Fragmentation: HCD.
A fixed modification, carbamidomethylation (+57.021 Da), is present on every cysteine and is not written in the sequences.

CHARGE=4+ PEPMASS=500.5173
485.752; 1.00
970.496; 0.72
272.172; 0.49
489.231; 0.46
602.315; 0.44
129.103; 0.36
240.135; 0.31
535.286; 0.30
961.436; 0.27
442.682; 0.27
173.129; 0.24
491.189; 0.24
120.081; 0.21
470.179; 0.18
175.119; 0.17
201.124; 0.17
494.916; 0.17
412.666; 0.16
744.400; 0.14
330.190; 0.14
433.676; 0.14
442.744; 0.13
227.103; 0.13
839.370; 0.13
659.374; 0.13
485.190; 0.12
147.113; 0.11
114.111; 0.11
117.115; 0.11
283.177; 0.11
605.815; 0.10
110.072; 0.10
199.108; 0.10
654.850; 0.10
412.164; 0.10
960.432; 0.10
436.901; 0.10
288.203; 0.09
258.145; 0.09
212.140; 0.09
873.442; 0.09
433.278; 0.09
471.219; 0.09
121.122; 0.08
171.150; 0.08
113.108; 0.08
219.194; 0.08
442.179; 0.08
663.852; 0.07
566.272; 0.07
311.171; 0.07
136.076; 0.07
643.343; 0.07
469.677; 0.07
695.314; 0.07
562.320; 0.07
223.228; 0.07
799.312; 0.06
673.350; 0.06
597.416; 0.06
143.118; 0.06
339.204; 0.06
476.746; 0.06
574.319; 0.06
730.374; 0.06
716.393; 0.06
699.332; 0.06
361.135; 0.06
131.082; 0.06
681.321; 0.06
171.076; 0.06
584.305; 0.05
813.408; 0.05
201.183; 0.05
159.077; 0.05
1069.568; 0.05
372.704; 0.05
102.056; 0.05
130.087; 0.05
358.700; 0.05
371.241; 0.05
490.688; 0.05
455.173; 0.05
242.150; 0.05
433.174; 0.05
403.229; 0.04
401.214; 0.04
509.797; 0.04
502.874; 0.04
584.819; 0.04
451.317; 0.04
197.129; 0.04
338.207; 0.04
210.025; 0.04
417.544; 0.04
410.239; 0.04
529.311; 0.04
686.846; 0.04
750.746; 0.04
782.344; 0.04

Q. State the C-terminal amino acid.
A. Arginine, symbol R.

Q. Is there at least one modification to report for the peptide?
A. None to report.

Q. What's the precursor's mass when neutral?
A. 1998.040 Da, obtained as 4 × (m/z − 1.00728).

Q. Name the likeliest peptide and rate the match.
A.
1) KSTGDIAGTVVPETNKEPR: 0.99

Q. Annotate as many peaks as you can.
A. [(102.056, "imm. E"), (175.119, "y1"), (199.108, "b2-NH3"), (240.135, "int GTV-H2O"), (242.150, "int IAG"), (258.145, "int GTV"), (272.172, "y2"), (361.135, "int STGD"), (372.704, "y6(2+)"), (401.214, "y3"), (471.219, "b5-H2O"), (476.746, "y8-H2O(2+)"), (485.752, "y8(2+)"), (489.231, "b5"), (529.311, "y4"), (535.286, "y9(2+)"), (574.319, "a6"), (584.305, "b6-H2O"), (584.819, "y10(2+)"), (602.315, "b6"), (654.850, "y12-H2O(2+)"), (663.852, "y12(2+)"), (673.350, "b7"), (699.332, "int PETNKE"), (730.374, "b8"), (744.400, "y6"), (813.408, "b9-H2O"), (873.442, "y7"), (970.496, "y8"), (1069.568, "y9")]